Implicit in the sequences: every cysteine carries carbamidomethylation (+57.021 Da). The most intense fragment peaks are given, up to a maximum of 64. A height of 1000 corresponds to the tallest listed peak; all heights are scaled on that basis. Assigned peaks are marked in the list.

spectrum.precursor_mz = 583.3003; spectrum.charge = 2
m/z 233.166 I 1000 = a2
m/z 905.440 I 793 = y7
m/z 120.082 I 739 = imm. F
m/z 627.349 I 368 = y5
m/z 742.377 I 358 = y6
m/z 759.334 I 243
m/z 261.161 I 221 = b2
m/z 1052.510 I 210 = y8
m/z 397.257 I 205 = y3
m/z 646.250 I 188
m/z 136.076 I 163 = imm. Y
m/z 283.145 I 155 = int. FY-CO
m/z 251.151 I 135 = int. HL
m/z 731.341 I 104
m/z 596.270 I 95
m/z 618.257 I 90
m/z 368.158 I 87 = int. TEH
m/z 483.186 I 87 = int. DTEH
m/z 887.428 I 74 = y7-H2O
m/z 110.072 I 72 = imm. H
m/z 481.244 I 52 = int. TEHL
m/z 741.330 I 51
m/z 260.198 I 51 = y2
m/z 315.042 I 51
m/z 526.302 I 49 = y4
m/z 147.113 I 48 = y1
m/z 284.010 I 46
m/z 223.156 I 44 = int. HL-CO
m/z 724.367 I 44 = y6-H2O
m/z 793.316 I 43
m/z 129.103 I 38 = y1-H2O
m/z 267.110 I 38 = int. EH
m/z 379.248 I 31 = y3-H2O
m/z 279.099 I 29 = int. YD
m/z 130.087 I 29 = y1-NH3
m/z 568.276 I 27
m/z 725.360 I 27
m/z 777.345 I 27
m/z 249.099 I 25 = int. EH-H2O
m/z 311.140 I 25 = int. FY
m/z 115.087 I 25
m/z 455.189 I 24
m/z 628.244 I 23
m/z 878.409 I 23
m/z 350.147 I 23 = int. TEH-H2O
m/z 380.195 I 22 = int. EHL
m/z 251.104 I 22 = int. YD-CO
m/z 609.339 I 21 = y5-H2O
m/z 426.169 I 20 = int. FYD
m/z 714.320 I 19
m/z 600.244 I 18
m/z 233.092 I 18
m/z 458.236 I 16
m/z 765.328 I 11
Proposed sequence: IFYDTEHLK
Assignment confidence: 0.99
PTMs: none; Precursor mass error: +3.9 ppm; Share of listed intensity explained: 82%; Protein match: WD repeat-containing protein 44 (WDR44, Q5JSH3); Species: Homo sapiens

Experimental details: Source species: Homo sapiens. MS/MS fragmentation: HCD.